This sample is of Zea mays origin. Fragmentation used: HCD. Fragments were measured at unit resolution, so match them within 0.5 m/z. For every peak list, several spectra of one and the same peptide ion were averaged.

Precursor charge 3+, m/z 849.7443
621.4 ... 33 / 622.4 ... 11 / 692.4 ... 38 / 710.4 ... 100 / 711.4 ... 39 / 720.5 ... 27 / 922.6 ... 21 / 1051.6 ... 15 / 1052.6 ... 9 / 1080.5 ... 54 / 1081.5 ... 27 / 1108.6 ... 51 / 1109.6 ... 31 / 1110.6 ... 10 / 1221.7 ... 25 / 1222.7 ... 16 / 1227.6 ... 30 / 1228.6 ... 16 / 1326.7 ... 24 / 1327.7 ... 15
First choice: HEDGATVPASDFVIGEAMVNFGVGK [90%]
Mods: none; Calculated monoisotopic mass: 2546.2111 Da; Backbone bonds with an ion: 9 of 24
Fragment ions: 621.4 -> y6; 720.5 -> y7; 922.6 -> y9; 1051.6 -> y10; 1108.6 -> y11; 1221.7 -> y12; 710.4 -> b7; 1080.5 -> b11; 1227.6 -> b12; 1326.7 -> b13; 692.4 -> b7-H2O; 622.4 -> y6 13C; 711.4 -> b7 13C; 1052.6 -> y10 13C; 1081.5 -> b11 13C; 1109.6 -> y11 13C; 1222.7 -> y12 13C; 1228.6 -> b12 13C; 1327.7 -> b13 13C